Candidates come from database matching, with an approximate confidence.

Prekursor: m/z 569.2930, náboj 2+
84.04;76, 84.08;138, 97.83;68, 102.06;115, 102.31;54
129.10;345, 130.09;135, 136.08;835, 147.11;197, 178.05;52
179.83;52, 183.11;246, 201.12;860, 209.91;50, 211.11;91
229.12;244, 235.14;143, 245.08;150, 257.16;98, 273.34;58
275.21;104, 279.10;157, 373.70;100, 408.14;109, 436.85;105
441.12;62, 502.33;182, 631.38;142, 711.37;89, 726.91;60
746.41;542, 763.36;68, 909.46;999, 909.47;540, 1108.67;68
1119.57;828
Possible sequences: {"EVYDEVQKK": "99%"}
Modifications: none
Chemical formula: C50H80N12O18
Calculated mass: 1136.5714 Da
Mass error: +0.1 ppm
Explained intensity: 63%
Order not fixed by the main ion series: E1-V2, V6-Q7
Fragment annotation:
84.04;76 (immonium E-H2O), 84.08;138 (immonium K-NH3), 97.83;68 (?), 102.06;115 (a1), 102.31;54 (?)
129.10;345 (y1-H2O), 130.09;135 (y1-NH3), 136.08;835 (immonium Y), 147.11;197 (y1), 178.05;52 (?)
179.83;52 (?), 183.11;246 (?), 201.12;860 (a2), 209.91;50 (?), 211.11;91 (b2-H2O)
229.12;244 (b2), 235.14;143 (?), 245.08;150 (DE internal), 257.16;98 (QK internal), 273.34;58 (?)
275.21;104 (y2), 279.10;157 (YD internal), 373.70;100 (y6^2), 408.14;109 (YDE internal), 436.85;105 (?)
441.12;62 (?), 502.33;182 (y4), 631.38;142 (y5), 711.37;89 (?), 726.91;60 (?)
746.41;542 (y6), 763.36;68 (?), 909.46;999 (?), 909.47;540 (y7), 1108.67;68 (?)
1119.57;828 (?)

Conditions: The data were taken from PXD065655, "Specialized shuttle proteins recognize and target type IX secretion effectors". The sample analysed here came from Flavobacterium johnsoniae. Sample conditions: strain: CJ1827 (streptomycin-resistant derivative of ATCC 17061); material: cell lysate; medium: Casitone Yeast Extract (CYE); extract: anti-GFP co-immunoprecipitation after DSSO cross-linking. The digestion used trypsin. Instrument | Q Exactive Plus. These are deconvoluted peaks, so an ion of higher charge, the precursor included, can appear at its 1+ m/z.